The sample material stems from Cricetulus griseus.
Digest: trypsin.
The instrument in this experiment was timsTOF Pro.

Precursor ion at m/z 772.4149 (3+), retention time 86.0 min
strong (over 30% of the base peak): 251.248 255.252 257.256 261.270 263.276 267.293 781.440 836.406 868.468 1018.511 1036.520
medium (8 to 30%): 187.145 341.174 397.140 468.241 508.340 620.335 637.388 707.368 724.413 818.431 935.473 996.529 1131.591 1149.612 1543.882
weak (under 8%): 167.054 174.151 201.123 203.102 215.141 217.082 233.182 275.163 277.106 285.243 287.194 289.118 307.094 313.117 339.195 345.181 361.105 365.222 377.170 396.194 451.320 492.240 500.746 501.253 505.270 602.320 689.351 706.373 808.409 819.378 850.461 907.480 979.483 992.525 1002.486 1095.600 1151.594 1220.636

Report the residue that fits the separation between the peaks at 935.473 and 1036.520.
A difference of 101.047 is observed; it matches threonine (T), residue mass 101.048.

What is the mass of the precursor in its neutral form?
Result 2314.223 Da; calc: (m/z − 1.00728) × 3.

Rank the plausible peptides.
  [+304.2071]-NSNSEVTLAVQSGSEGK[+304.2071] (99%)

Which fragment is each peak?
451.320 (y1+ +K[+304.2071]), 508.340 (y2+ +G), 637.388 (y3+ +E), 724.413 (y4+ +S), 781.440 (y5+ +G), 868.468 (y6+ +S), 996.529 (y7+ +Q), 1095.600 (y8+ +V), 620.335 (b3+ +[+304.2071]-NSN), 707.368 (b4+ +S), 836.406 (b5+ +E), 935.473 (b6+ +V), 1036.520 (b7+ +T), 1149.612 (b8+ +L), 1220.636 (b9+ +A), 850.461 (y6-H2O+), 979.483 (y7-NH3+), 602.320 (b3-H2O+), 689.351 (b4-H2O+), 819.378 (b5-NH3+), 1018.511 (b7-H2O+), 1131.591 (b8-H2O+), 808.409 (a5+), 907.480 (a6+)

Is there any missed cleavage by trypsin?
None present.